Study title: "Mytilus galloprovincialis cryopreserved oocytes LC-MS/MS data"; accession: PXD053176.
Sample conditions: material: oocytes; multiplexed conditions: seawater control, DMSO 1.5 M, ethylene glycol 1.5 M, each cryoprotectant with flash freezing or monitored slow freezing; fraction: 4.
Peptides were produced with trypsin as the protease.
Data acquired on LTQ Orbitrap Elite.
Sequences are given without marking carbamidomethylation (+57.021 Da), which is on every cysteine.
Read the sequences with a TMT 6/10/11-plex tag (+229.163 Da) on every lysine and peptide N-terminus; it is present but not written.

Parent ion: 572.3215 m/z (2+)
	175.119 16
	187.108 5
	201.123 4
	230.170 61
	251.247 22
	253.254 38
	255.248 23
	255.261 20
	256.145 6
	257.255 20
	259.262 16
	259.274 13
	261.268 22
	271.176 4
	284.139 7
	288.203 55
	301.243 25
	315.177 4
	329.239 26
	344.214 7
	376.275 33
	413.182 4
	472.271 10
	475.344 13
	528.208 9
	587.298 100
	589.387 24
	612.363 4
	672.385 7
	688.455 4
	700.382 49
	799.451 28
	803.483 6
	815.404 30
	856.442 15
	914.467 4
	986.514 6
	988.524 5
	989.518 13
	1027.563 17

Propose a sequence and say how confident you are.
VPWEDLR (fairly confident)

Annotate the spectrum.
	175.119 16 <y1>
	187.108 5 <unknown>
	201.123 4 <unknown>
	230.170 61 <whole tag>
	251.247 22 <unknown>
	253.254 38 <unknown>
	255.248 23 <unknown>
	255.261 20 <unknown>
	256.145 6 <unknown>
	257.255 20 <unknown>
	259.262 16 <unknown>
	259.274 13 <unknown>
	261.268 22 <unknown>
	271.176 4 <y2-NH3>
	284.139 7 <unknown>
	288.203 55 <y2>
	301.243 25 <a1>
	315.177 4 <unknown>
	329.239 26 <b1>
	344.214 7 <unknown>
	376.275 33 <unknown>
	413.182 4 <int. PWE>
	472.271 10 <unknown>
	475.344 13 <unknown>
	528.208 9 <int. PWED>
	587.298 100 <unknown>
	589.387 24 <unknown>
	612.363 4 <unknown>
	672.385 7 <unknown>
	688.455 4 <unknown>
	700.382 49 <unknown>
	799.451 28 <unknown>
	803.483 6 <unknown>
	815.404 30 <y6>
	856.442 15 <b5>
	914.467 4 <unknown>
	986.514 6 <unknown>
	988.524 5 <unknown>
	989.518 13 <unknown>
	1027.563 17 <unknown>
Probably mixed in: NQDIVIDVNVK (3+), giving y1 376.275, b2 472.271, y2 475.344, b3 587.298, y3 589.387, y4 688.455, b4 700.382, b5 799.451, y5 803.483, b7 1027.563